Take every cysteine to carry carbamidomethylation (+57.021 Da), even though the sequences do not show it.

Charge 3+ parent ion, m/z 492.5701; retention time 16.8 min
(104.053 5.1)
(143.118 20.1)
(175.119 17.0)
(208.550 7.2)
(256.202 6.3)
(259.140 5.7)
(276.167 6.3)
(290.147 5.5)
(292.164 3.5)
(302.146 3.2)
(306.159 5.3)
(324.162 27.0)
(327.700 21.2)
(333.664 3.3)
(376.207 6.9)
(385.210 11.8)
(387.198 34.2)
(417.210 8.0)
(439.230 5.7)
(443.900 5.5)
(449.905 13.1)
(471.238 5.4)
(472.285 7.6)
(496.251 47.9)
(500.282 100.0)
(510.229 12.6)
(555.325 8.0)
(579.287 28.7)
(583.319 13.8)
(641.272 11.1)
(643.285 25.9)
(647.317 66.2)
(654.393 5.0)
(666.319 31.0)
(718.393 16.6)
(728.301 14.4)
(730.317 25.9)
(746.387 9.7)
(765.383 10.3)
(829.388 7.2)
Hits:
- RTELM[Oxidation]VSM[Oxidation]GYTR (high)
Molecular formula: C60H102N18O21S2
Theoretical neutral mass: 1474.6908 Da
Precursor error: -1.6 ppm
Matched intensity: 75%
Bond coverage: 9 of 11
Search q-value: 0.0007
Observed mass: 1474.688 Da
Matched peaks:
(104.053 5.1) "imm M"
(143.118 20.1) "unassigned"
(175.119 17.0) "y1"
(208.550 7.2) "unassigned"
(256.202 6.3) "unassigned"
(259.140 5.7) "y2-NH3"
(276.167 6.3) "y2"
(290.147 5.5) "unassigned"
(292.164 3.5) "unassigned"
(302.146 3.2) "unassigned"
(306.159 5.3) "unassigned"
(324.162 27.0) "b5++"
(327.700 21.2) "unassigned"
(333.664 3.3) "unassigned"
(376.207 6.9) "unassigned"
(385.210 11.8) "unassigned"
(387.198 34.2) "b3"
(417.210 8.0) "b7++"
(439.230 5.7) "y3"
(443.900 5.5) "unassigned"
(449.905 13.1) "unassigned"
(471.238 5.4) "precursor-CH4SO+++"
(472.285 7.6) "a4"
(496.251 47.9) "y4"
(500.282 100.0) "b4"
(510.229 12.6) "unassigned"
(555.325 8.0) "unassigned"
(579.287 28.7) "y5-CH4SO"
(583.319 13.8) "b5-CH4SO"
(641.272 11.1) "unassigned"
(643.285 25.9) "y5"
(647.317 66.2) "b5"
(654.393 5.0) "unassigned"
(666.319 31.0) "y6-CH4SO"
(718.393 16.6) "a6"
(728.301 14.4) "unassigned"
(730.317 25.9) "y6"
(746.387 9.7) "b6"
(765.383 10.3) "y7-CH4SO"
(829.388 7.2) "y7"

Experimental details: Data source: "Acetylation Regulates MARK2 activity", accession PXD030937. In terms of species, the sample is from Homo sapiens. enzyme=trypsin. Spectra were acquired by HCD fragmentation; the instrument was Q Exactive HF.